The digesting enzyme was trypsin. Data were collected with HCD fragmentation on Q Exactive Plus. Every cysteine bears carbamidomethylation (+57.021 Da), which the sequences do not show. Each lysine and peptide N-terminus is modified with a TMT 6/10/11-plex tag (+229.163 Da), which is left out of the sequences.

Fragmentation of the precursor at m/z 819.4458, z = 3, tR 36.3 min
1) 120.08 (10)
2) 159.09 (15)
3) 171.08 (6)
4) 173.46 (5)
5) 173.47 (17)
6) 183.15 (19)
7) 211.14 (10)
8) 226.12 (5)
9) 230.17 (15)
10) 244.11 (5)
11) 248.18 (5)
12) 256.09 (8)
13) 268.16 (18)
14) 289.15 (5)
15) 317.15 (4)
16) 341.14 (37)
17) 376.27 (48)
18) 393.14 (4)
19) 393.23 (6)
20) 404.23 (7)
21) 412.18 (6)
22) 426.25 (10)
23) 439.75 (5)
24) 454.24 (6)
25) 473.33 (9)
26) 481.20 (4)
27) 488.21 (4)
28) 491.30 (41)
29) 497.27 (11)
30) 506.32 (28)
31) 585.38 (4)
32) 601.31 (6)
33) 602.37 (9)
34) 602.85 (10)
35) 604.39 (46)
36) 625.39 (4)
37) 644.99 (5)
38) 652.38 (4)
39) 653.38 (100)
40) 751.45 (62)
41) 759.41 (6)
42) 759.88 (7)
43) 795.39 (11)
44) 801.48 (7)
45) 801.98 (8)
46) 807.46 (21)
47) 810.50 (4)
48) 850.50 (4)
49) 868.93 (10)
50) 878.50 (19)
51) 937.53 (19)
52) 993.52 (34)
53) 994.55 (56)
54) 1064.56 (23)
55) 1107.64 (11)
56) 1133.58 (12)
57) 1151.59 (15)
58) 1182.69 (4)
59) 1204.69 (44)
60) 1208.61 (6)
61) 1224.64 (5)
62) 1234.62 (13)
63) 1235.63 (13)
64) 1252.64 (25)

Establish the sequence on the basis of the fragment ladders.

For the precursor at m/z 819.4458 in charge state 3+, the neutral mass is 2455.316 Da.

The y-ion series, read from the C-terminus, with a start of 19.018 (water plus a proton):
y1 376.27: +357.25 = K(+229.16)
y2 491.30: +115.03 = D
y3 604.39: +113.09 = L/I
y4 751.45: +147.06 = F
y5 937.53: +186.08 = W
y6 994.55: +57.02 = G
y7 1107.64: +113.09 = L/I
y8 1204.69: +97.05 = P
From the final y ion to the whole peptide (MH+): 1251.63 = an unread stretch

Stepping through the b ions from the N-terminus, beginning from a proton (1.007):
b1 393.23: +392.22 = Y with the terminal +229.16
b2 506.32: +113.09 = L/I
b3 653.38: +147.06 = F
b5 807.46: +154.08 = possibly G + P
b6 878.50: +71.04 = A
b7 993.52: +115.02 = D
b8 1064.56: +71.04 = A
b9 1151.59: +87.03 = S
b10 1252.64: +101.05 = T

Sequence with mass gaps: YLF<154.08>ADASTPLGWFLDK. Read L as L or I.

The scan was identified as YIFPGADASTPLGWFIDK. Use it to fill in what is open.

PG weighs 154.074, for the gap of 154.08.
Total: 2455.319 Da calculated, 2455.316 Da from the precursor.

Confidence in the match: secure
Fragment assignments: 376.27 y1 | 491.30 y2 | 604.39 y3 | 751.45 y4 | 937.53 y5 | 994.55 y6 | 1107.64 y7 | 1204.69 y8 | 602.85 y8²⁺ | 393.23 b1 | 506.32 b2 | 653.38 b3 | 807.46 b5 | 878.50 b6 | 993.52 b7 | 1064.56 b8 | 1151.59 b9 | 1252.64 b10 | 1133.58 b9-H2O | 1234.62 b10-H2O | 625.39 a3 | 850.50 a6 | 1224.64 a10 | 183.15 internal PL-CO | 211.14 internal PL | 226.12 internal PGA | 244.11 internal GW | 268.16 internal PLG | 341.14 internal PGAD | 412.18 internal PGADA | 454.24 internal PLGW | 601.31 internal PLGWF | 120.08 immonium F | 159.09 immonium W | 230.17 tag ion | 1235.63 b10-H2O M+1